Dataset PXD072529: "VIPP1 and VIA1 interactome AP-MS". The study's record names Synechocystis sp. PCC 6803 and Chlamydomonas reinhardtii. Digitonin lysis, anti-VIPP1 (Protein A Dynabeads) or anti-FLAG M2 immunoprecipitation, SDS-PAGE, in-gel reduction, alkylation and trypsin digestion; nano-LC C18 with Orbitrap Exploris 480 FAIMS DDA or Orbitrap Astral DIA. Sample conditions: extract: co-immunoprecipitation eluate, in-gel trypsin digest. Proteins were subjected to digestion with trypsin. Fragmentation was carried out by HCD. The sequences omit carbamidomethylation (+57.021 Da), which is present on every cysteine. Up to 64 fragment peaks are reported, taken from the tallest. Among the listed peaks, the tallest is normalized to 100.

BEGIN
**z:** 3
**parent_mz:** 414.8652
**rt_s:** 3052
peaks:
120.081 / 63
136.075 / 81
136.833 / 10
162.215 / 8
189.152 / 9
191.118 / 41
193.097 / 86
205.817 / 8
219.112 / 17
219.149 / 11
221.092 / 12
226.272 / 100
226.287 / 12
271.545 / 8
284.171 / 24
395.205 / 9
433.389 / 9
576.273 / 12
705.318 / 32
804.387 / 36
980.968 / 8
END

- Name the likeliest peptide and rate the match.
  GYAFVEYEHK
Assignment confidence: near certain, 99%

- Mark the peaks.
  F immonium at 120.081; Y immonium at 136.075; AF-CO internal at 191.118; a(2) at 193.097; AF internal at 219.112; b(2) at 221.092; y(2) at 284.171; y(3)-H2O at 395.205; y(4) at 576.273; y(5) at 705.318; y(6) at 804.387

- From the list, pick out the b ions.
  b2.

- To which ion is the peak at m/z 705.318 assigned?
  Identity of m/z 705.318: y(5) - the last 5 residues (EYEHK), charge 1+.